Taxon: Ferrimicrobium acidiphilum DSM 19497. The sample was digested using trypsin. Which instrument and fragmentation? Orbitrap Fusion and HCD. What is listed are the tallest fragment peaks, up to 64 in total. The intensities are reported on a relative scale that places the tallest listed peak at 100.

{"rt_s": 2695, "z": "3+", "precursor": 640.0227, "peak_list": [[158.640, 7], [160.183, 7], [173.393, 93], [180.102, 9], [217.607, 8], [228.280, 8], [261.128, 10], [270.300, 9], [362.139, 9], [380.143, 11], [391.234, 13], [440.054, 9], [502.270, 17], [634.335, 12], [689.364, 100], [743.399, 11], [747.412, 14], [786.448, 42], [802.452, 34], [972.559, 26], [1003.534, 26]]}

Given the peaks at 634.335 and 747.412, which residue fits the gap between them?
Between the peaks lies a gap of 113.077, matching leucine or isoleucine (L/I), for which the residue mass is 113.084.

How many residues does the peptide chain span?
The peptide has 17 residues.

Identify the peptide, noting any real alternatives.
* LM(ox)PIYLAQGLLPSNPFK, very strong, 99%

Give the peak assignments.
[(261.128, "b2"), (391.234, "y3"), (634.335, "b5"), (689.364, "y6"), (747.412, "b6"), (802.452, "y7"), (972.559, "y9"), (1003.534, "b9")]

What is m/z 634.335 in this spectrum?
The ion b5 gives the peak at m/z 634.335; it corresponds to the first 5 residues (LMPIY), charge 1+.

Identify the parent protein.
Pyruvate, phosphate dikinase (ppdK, A0A0D8FS54), residues 784 to 800.

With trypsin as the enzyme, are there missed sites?
No, none.

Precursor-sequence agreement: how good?
Error in ppm: +1.5 (calculated m/z 640.0217).